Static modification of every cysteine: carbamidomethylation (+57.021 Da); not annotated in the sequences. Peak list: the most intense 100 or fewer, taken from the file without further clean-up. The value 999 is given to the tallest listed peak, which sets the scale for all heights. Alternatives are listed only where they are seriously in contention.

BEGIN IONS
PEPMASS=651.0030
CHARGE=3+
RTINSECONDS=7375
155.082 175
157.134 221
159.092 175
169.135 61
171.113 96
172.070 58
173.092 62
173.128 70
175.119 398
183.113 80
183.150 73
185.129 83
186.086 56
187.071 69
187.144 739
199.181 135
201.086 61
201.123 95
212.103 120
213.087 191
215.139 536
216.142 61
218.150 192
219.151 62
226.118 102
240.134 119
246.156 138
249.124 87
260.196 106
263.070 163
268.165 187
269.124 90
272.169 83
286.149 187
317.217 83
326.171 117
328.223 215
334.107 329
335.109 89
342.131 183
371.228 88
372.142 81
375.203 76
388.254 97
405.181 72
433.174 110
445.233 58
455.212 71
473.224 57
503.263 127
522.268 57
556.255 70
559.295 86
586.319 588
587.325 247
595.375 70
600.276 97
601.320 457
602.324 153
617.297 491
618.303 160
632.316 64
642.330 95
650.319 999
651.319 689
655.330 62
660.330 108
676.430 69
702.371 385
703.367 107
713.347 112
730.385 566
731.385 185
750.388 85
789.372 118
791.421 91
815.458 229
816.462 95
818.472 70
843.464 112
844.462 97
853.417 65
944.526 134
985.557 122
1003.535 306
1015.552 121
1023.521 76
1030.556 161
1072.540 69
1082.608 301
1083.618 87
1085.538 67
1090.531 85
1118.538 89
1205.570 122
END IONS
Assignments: 175.119 (y1) | 246.156 (y2) | 375.203 (y3) | 503.263 (y4) | 617.297 (y5) | 730.385 (y6) | 843.464 (y7) | 944.526 (y8) | 1015.552 (y9) | 371.228 (b3) | 660.330 (b5) | 789.372 (b6) | 853.417 (b14^2) | 600.276 (y5-NH3) | 713.347 (y6-NH3) | 240.134 (b2-H2O) | 642.330 (b5-H2O) | 1090.531 (b9-H2O) | 328.223 (internal TIL) | 159.092 (immonium W) | 618.303 (y5 isotope) | 731.385 (y6 isotope) | 844.462 (y7 isotope)
Suggested sequence: EKLAW[+31.9898]EFATILNQEAR
Assignment confidence: 0.90
Modified residues: dioxidation on W5 | Theoretical neutral mass: 1949.9847 Da | Bond coverage: 12 of 15 | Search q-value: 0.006 | From protein: 5-methyltetrahydropteroyltriglutamate-homocysteine methyltransferase (metE, Q1LD42) | Observed mass: 1949.987 Da

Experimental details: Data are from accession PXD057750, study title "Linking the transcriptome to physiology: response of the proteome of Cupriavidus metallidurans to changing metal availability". Species sampled: Cupriavidus metallidurans CH34. Sample details: medium: Tris-buffered mineral salt medium with sodium gluconate. Protein digestion was performed with trypsin. Note that the data were acquired on Orbitrap Exploris 480 with HCD fragmentation.